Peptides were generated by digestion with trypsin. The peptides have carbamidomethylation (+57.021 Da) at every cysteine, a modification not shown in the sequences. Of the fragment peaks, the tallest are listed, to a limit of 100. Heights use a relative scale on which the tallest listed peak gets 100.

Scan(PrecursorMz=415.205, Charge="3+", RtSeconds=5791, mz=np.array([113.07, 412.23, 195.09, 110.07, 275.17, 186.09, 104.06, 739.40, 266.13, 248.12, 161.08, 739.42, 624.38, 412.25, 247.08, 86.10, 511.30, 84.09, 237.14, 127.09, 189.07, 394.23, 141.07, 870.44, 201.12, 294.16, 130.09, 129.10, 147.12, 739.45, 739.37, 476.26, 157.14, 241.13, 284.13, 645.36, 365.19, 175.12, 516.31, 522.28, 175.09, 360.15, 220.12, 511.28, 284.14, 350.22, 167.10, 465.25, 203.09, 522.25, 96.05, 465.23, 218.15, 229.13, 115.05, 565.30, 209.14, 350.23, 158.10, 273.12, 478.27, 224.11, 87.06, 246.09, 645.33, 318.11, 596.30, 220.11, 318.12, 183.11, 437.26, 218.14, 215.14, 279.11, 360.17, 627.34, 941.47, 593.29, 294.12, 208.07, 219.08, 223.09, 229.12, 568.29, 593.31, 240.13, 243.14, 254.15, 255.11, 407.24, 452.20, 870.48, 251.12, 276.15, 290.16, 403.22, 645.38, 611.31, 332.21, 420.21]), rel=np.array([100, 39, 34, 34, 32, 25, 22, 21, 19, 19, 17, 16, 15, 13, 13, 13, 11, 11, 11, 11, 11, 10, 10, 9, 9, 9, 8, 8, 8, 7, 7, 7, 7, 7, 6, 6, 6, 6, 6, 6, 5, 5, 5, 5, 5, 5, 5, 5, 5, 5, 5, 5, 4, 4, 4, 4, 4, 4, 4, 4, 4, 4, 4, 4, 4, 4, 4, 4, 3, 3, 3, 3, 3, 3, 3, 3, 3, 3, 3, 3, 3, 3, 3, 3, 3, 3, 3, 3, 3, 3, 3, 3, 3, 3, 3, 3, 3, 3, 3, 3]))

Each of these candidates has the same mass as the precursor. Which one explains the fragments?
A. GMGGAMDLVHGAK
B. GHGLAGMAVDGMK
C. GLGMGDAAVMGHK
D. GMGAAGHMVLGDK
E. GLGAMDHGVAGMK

Answer A: GMGGAMDLVHGAK. For the b and y ions, the match counts are 9 for A, 2 for B, 0 for C, 2 for D and 0 for E.

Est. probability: 99%
Explained peaks: 412.23 y4; 110.07 imm(H); 275.17 y3; 104.06 imm(M); 266.13 internal HGA; 161.08 a2; 739.42 y7; 624.38 y6; 511.30 y5; 189.07 b2; 870.44 y8; 201.12 y2-NH3; 294.16 internal VHG; 130.09 y1-NH3; 129.10 y1-H2O; 365.19 internal VHGA; 350.22 internal LVH; 218.15 y2; 246.09 b3; 407.24 internal LVHG